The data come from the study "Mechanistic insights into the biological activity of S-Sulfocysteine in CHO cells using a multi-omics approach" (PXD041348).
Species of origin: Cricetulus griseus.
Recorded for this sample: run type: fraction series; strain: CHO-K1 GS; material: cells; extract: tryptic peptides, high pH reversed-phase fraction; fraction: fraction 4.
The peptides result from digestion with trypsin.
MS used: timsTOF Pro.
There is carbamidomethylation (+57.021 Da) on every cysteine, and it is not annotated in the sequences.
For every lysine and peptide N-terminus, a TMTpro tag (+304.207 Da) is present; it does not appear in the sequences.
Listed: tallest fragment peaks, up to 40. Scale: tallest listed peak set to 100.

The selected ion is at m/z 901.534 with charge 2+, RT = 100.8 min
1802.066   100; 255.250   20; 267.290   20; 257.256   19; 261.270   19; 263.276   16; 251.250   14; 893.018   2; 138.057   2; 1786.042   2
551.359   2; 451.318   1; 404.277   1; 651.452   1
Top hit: VFGSQNLTTVK
Confidence in the match: high
Theoretical neutral mass: 1801.0595 Da | Bonds covered: 3 of 10 | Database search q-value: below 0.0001
Ions assigned:
b1+	404.277
y1+	451.318
b2+	551.359
precursor-NH3++	893.018
precursor+	1802.066